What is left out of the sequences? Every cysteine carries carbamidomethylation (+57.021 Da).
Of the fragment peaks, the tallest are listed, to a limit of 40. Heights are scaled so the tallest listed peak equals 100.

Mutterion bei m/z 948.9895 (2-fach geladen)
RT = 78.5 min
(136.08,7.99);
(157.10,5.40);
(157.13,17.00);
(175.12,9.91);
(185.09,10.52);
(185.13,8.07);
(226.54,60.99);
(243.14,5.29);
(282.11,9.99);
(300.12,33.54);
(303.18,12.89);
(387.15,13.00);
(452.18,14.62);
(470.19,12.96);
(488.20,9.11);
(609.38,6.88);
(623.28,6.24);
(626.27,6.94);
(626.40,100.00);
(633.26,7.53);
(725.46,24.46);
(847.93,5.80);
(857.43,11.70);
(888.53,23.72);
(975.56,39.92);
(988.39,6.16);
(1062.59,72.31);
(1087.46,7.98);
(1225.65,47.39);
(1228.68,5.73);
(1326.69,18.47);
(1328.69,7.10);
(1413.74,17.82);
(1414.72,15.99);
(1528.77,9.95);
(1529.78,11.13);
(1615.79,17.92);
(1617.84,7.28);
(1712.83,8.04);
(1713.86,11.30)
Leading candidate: ALPSDSTYSSYVPLLQR
How sure: 99%
Modified residues: none; Calculated monoisotopic mass: 1895.9629 Da; Error: +0.8 ppm; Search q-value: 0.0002; From protein: Eukaryotic translation initiation factor 3 subunit A (TIF32, S8FHL2); Order not shown by the fragments: A1-L2, P13-L15
Labelled peaks: y1 = 175.12 | y2 = 303.18 | y5 = 626.40 | y6 = 725.46 | y7 = 888.53 | y8 = 975.56 | y9 = 1062.59 | y10 = 1225.65 | y11 = 1326.69 | y12 = 1413.74 | y13 = 1528.77 | y14 = 1615.79 | y15 = 1712.83 | b2 = 185.13 | y5-NH3 = 609.38 | y15-H2O^2+ = 847.93 | a2 = 157.13 | PS-CO internal = 157.10 | PS internal = 185.09 | PSD-H2O internal = 282.11 | PSD internal = 300.12 | PSDS internal = 387.15 | PSDST internal = 488.20 | imm Y = 136.08 | y13 isotope = 1529.78

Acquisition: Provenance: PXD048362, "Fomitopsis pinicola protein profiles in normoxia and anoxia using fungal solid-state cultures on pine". Sample organism: Fomitopsis pinicola. For digestion, trypsin was used. Instrument = Orbitrap Exploris 480.